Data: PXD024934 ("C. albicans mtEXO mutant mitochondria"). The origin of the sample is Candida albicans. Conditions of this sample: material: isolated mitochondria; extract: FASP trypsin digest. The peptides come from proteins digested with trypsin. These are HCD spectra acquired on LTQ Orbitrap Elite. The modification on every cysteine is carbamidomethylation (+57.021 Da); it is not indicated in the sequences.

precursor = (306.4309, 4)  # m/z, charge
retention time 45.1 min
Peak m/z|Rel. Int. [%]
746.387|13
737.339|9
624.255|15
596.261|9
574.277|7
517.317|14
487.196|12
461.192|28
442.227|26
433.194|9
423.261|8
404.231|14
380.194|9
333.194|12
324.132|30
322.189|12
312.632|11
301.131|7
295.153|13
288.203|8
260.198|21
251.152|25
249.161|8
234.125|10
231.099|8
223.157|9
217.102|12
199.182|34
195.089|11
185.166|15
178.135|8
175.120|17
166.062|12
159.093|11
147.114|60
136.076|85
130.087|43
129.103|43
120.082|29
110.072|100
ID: LLLHGEHYLK (prob. 99%)
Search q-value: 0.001
What each peak is: 110.072 -> imm(H) | 129.103 -> y1-H2O | 130.087 -> y1-NH3 | 136.076 -> imm(Y) | 147.114 -> y1 | 195.089 -> internal HG | 199.182 -> a2 | 223.157 -> internal LH-CO | 251.152 -> internal LH | 260.198 -> y2 | 295.153 -> y7^3 | 301.131 -> internal HY | 324.132 -> internal HGE | 423.261 -> y3 | 442.227 -> y7^2 | 461.192 -> internal HGEH | 487.196 -> internal GEHY | 746.387 -> y6